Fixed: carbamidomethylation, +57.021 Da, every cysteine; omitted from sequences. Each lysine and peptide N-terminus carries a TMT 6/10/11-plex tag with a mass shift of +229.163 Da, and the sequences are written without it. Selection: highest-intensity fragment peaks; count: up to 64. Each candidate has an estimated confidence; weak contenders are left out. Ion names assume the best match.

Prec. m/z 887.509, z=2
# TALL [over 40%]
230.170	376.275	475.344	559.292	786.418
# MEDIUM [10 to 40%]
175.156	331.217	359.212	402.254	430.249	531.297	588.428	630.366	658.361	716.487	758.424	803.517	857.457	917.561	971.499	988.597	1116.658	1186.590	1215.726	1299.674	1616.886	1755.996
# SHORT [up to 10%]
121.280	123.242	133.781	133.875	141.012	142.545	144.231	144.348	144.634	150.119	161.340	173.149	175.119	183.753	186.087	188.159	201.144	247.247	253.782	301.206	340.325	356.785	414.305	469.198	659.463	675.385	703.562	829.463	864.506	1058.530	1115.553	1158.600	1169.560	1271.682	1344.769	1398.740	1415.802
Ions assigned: 376.275 y1, 475.344 y2, 588.428 y3, 659.463 y4, 716.487 y5, 803.517 y6, 917.561 y7, 988.597 y8, 1116.658 y9, 1215.726 y10, 1344.769 y11, 1415.802 y12, 359.212 b1, 430.249 b2, 559.292 b3, 658.361 b4, 786.418 b5, 857.457 b6, 971.499 b7, 1058.530 b8, 1115.553 b9, 1186.590 b10, 1299.674 b11, 1398.740 b12, 1169.560 b10-NH3, 331.217 a1, 402.254 a2, 531.297 a3, 630.366 a4, 758.424 a5, 829.463 a6, 1158.600 a10, 1271.682 a11, 186.087 int(AN), 230.170 intact tag
Leading candidate: EAEVQANSGAIVK
Est. probability: 0.99
Modified residues: only the fixed ones
Molecular formula: C71[13C]8H134N18[15N]2O25
Theoretical neutral mass: 1773.0038 Da
Explained intensity: 83%
Bonds covered: 12 of 12
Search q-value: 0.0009
From protein: Spectrin alpha chain, non-erythrocytic 1 (Sptan1, P16546)
Protein positions: 89-101

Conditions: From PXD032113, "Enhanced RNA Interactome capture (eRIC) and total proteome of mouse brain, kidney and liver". Sample source (organism): Mus musculus. Sample conditions: strain: C57BL/6J; genotype: wild type. The enzyme used for digestion was trypsin. The instrument used was Orbitrap Fusion Lumos.